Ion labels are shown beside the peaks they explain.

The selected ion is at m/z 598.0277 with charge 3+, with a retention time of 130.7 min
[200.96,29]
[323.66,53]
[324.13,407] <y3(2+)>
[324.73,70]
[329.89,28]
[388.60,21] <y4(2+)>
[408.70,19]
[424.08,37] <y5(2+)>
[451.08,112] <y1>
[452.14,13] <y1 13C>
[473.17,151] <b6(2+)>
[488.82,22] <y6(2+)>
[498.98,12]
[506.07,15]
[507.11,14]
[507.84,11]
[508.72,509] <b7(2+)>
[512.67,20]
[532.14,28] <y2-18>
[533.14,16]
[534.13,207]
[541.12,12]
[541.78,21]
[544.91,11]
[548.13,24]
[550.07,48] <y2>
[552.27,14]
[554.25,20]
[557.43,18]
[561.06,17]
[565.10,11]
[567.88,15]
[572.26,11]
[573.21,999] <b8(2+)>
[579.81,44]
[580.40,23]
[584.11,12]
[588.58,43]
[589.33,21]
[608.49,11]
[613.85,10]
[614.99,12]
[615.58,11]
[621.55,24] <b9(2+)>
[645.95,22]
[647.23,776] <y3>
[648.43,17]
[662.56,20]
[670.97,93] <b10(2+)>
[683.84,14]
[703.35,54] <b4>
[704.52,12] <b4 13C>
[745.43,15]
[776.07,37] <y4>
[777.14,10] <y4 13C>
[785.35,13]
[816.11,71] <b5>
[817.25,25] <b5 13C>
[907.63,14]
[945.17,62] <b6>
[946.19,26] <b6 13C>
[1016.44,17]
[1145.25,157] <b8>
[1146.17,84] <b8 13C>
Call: (+304.21)-VAEVIEAEPVK(+304.21) 0.99
Theoretical neutral mass: 1791.0639 Da | Precursor error: -1.5 ppm | Backbone bonds with an ion: 7 of 10 | Observed mass: 1791.061 Da

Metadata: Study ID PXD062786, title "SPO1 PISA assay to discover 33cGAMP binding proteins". Origin (species): Bacillus phage SPO1. The study asks which proteins in Bacillus phage SPO1-infected cell lysate bind the bacterial immune signal 3′3′-cGAMP, as part of discovering the anti-CBASS protein Acb4. Lysates were incubated with buffer, 3′3′-cGAMP or 3′3′-cGG, heated across a temperature gradient, and the soluble proteins were compared by TMT-multiplexed proteome integral solubility alteration (PISA) proteomics. Conditions of this sample: material: phage-infected cell lysate; extract: soluble protein after heat treatment (PISA); multiplexed conditions: buffer control, 3′3′-cGAMP 200 µM, 3′3′-cGG 200 µM; heat gradient 48–58 °C. Protein cleavage by trypsin. Instrument: Orbitrap Eclipse (fragmentation by CID). Fragments were measured at unit resolution, so match them within 0.5 m/z.